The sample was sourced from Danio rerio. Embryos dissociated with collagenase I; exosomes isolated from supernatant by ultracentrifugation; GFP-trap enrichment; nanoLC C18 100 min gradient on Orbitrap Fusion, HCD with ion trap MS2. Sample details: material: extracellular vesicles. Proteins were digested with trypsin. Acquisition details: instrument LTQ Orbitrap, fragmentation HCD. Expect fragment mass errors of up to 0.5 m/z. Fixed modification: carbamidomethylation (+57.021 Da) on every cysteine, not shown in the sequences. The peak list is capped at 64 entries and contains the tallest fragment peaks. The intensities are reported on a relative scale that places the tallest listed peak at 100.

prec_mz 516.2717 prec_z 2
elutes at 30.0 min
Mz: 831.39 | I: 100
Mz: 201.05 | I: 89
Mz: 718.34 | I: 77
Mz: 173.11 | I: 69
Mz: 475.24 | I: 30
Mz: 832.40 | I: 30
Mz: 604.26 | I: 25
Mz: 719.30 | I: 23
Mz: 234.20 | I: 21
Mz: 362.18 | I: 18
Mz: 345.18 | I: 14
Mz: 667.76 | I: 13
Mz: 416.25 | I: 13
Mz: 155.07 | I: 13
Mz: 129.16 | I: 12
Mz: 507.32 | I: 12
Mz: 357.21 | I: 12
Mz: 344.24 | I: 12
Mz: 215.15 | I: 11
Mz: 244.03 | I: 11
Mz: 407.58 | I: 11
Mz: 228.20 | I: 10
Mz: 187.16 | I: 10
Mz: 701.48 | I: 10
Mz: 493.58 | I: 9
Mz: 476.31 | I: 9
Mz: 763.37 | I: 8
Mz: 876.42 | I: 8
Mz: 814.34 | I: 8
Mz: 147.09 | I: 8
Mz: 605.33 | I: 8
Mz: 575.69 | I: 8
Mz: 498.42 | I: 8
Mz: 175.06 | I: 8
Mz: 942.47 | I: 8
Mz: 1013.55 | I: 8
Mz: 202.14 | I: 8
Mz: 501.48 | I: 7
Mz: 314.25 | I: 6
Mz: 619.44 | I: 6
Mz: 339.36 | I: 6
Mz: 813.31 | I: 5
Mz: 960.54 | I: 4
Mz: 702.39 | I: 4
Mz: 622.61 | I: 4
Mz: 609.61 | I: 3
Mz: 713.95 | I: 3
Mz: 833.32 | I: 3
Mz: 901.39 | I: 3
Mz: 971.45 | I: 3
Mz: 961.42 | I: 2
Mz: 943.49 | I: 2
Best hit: AELNELQSK (confidence 99%)
Mods: none | Molecular formula: C43H74N12O17 | Calculated mass: 1030.5295 Da | Error: -0.6 ppm | Bond coverage: 8 of 8 | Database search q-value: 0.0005 | Protein's organism: Danio rerio
Ions assigned:
- y1, 147.09
- y2, 234.20
- y3, 362.18
- y4, 475.24
- y5, 604.26
- y6, 718.34
- y7, 831.39
- y7^2+, 416.25
- y8, 960.54
- b2, 201.05
- b3, 314.25
- y1-18, 129.16
- y3-18, 344.24
- y3-17, 345.18
- y7-17, 814.34
- y8-18, 942.47
- a2, 173.11
- precursor-18^2+, 507.32
- y4 isotope, 476.31
- y5 isotope, 605.33
- y6 isotope, 719.30
- y7 isotope, 832.40
- y8 isotope, 961.42